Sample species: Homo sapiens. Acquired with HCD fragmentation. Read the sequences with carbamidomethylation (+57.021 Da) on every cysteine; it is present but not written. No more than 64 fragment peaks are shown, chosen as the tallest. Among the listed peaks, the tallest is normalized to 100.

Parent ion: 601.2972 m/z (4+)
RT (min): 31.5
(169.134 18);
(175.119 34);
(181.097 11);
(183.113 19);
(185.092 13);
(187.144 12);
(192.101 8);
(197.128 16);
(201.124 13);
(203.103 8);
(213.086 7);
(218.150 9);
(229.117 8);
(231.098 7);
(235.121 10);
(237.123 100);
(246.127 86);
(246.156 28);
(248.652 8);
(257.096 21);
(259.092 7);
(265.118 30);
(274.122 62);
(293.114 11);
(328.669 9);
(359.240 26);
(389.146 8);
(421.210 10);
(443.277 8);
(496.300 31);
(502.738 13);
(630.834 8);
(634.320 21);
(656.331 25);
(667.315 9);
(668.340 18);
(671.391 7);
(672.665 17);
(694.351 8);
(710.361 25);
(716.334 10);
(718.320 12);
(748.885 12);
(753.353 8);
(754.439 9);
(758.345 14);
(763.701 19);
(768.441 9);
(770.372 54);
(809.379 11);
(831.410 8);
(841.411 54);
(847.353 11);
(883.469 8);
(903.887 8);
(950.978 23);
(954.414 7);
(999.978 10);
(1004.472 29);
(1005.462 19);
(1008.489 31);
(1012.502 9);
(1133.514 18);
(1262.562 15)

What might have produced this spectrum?
LCLDGTRKPVEEYANCHLAR, probability 99%

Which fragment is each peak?
169.134 is internal PV-CO; 175.119 is y1; 197.128 is internal PV; 201.124 is internal LD-CO; 229.117 is internal LD; 231.098 is internal EE-CO; 246.127 is a2; 246.156 is y2; 248.652 is y4++; 259.092 is internal EE; 265.118 is internal EY-CO; 274.122 is b2; 293.114 is internal EY; 328.669 is y5++; 359.240 is y3; 389.146 is internal CLD; 421.210 is y7++; 496.300 is y4; 502.738 is y8++; 634.320 is y16+++; 656.331 is y5; 672.665 is y17+++; 710.361 is y18+++; 753.353 is y6-NH3; 763.701 is y19+++; 770.372 is y6; 841.411 is y7; 950.978 is y16++; 999.978 is y17-NH3++; 1004.472 is y8; 1008.489 is y17++; 1133.514 is y9; 1262.562 is y10